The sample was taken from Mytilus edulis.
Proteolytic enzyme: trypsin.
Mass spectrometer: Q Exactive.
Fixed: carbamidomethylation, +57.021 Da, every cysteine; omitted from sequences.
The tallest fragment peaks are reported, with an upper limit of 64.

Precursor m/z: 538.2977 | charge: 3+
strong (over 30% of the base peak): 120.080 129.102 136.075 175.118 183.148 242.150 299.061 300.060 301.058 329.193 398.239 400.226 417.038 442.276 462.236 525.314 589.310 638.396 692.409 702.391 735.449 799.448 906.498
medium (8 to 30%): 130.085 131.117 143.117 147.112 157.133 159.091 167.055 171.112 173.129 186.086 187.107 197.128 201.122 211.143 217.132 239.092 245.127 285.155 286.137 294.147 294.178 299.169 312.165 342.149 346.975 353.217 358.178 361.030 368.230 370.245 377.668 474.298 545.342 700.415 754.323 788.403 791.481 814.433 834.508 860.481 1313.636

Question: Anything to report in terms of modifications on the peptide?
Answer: Yes. Reportable: oxidation on M11.

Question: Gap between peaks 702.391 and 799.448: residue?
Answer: The observed gap, 97.057, agrees with the residue mass of proline (P), 97.053.

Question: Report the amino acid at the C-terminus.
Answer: Arginine [R].

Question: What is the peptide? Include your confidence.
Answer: LQGVLSSEPLM[Oxidation]LPGR (99%)

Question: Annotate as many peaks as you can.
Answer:
175.118	y1
242.150	b2
285.155	QGV internal
299.169	b3
312.165	y3-NH3
329.193	y3
358.178	PLM[Oxidation] internal
368.230	y7-CH4SO 2+
370.245	a4
398.239	b4
400.226	y7 2+
442.276	y4
525.314	y5-CH4SO
589.310	y5
638.396	y6-CH4SO
702.391	y6
735.449	y7-CH4SO
799.448	y7
814.433	b8

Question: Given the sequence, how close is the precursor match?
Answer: The theoretical value, m/z 538.2958, yields a relative error of +3.6 ppm.

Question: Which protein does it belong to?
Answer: proton-translocating NAD(P)(+) transhydrogenase (MEDL_67650, A0A8S3VGK0), residues 62 to 76.

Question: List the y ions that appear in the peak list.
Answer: y1, y3, y4, y5, y6 and y7.

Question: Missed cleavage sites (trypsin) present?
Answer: None.